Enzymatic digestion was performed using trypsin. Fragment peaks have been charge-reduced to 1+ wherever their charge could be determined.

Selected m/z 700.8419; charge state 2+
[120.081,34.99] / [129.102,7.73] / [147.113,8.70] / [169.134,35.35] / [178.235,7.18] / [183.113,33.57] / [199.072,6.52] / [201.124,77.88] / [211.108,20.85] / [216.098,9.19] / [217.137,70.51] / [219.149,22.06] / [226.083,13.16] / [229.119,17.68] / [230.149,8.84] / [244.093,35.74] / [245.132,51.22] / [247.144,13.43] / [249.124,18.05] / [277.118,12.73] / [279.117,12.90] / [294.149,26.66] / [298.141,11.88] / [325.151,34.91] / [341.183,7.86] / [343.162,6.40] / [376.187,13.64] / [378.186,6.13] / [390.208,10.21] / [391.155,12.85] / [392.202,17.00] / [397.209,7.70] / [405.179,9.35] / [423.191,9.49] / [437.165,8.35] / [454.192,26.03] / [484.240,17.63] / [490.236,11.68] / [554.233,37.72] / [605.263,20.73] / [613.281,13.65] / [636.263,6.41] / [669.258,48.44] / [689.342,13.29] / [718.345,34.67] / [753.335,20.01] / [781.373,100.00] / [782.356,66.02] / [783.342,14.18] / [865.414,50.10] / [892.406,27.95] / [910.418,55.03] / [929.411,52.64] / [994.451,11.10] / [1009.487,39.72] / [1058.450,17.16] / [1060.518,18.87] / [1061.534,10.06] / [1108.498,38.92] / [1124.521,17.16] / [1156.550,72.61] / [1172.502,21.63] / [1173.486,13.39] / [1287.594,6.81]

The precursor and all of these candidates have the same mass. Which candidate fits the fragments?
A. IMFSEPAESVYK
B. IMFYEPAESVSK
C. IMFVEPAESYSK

Which one? C, IMFVEPAESYSK.

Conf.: secure
Assigned peaks: {"120.081": "Imm-F", "129.102": "y1-H2O", "147.113": "y1", "217.137": "a2", "245.132": "b2", "298.141": "int. EPA", "376.187": "int. FVE", "378.186": "int. MFV", "392.202": "b3", "397.209": "y3", "484.240": "y4", "613.281": "y5", "781.373": "y7", "892.406": "y8-H2O", "910.418": "y8", "1009.487": "y9", "1156.550": "y10", "1287.594": "y11"}